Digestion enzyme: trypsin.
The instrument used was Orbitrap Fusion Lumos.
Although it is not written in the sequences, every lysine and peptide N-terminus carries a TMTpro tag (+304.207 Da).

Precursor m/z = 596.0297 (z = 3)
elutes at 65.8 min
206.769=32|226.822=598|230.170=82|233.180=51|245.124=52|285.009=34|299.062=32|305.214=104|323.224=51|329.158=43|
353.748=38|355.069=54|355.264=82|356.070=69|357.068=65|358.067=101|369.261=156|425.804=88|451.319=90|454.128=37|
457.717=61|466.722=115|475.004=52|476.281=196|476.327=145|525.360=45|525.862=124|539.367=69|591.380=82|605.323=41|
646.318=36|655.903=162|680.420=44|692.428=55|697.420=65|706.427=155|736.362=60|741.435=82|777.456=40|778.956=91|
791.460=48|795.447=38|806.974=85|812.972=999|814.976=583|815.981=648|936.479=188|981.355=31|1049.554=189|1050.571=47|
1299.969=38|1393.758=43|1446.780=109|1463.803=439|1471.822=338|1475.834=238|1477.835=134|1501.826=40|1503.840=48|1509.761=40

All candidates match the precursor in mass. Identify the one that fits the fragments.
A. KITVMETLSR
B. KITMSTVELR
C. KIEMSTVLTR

A
Matched fragment ions of the b and y series: 12 for A, 5 for B and 4 for C.

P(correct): 0.99
Peak identities: y2-NH3 245.124; tag ion 305.214; b1²⁺ 369.261; b2²⁺ 425.804; y4 476.281; b3²⁺ 476.327; b4²⁺ 525.862; b5²⁺ 591.380; y5 605.323; b6²⁺ 655.903; b7-H2O²⁺ 697.420; b7²⁺ 706.427; y6 736.362; y8 936.479; y9 1049.554